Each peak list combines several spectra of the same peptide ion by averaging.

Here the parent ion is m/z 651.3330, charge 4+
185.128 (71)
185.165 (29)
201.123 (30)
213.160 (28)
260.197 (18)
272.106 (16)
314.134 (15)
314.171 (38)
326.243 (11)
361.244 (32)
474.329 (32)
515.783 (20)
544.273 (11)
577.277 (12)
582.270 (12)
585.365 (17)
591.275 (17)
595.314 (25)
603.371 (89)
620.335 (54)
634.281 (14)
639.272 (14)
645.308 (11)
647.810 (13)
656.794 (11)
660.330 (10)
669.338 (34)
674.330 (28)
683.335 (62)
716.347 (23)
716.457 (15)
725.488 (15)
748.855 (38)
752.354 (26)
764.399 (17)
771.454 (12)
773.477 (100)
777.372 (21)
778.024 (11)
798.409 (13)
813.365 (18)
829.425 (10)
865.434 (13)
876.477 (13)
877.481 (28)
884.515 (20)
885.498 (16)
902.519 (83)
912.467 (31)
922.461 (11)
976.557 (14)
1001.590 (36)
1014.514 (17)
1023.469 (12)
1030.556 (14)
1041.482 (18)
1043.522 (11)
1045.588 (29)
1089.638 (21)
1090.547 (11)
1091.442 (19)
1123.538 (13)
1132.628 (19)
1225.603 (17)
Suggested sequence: ALEVADKANPDMS(cam)AMVEGIELTLK (confidence 99%)
Share of listed intensity explained: 37%
Cleavages seen: 11 of 23
Order not shown by the fragments: A1-L2, V4-A14, L23-K24
Identified fragments:
- y2 +LK, 260.20
- y3 +T, 361.24
- y4 +L, 474.33
- y5 +E, 603.37
- y6 +I, 716.46
- y7 +G, 773.48
- y8 +E, 902.52
- y9 +V, 1001.59
- y10 +M, 1132.63
- b2 +AL, 185.13
- b3 +E, 314.17
- y5-18, 585.37
- y8-18, 884.52
- y8-17, 885.50

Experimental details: The material is from Escherichia coli. Method used for fragmentation: HCD.